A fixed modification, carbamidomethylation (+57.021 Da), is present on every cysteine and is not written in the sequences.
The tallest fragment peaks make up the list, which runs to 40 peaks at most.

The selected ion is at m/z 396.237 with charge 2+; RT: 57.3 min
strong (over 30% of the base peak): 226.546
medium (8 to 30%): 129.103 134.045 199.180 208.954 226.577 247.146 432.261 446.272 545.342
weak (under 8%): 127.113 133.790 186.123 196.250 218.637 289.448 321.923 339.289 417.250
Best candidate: GKFVLID
Confidence in the match: strong
Other contenders: none found
Mods: none
Molecular formula: C38H62N8O10
Monoisotopic mass: 790.4589 Da
Cleavages seen: 4 of 6
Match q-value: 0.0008
Residues whose order the peaks leave open: G1-K2, F3-V4
Peak labels: {"134.045": "y1", "545.342": "b5", "432.261": "b4", "186.123": "b2"}

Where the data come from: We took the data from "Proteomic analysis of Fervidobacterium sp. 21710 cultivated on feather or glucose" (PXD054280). The study asks which enzymes the thermophilic anaerobic bacterium Fervidobacterium sp. 21710 uses to degrade chicken feather keratin. Cells were grown with feather or glucose as sole carbon source, and both the cellular proteome and the exoproteome were analysed by label-free shotgun proteomics and compared between feather and glucose cultures. Sample conditions: organism: Fervidobacterium sp; strain: DSM 21710; genome: CP126500. Digestion enzyme: trypsin. The instrument was Orbitrap Exploris 480.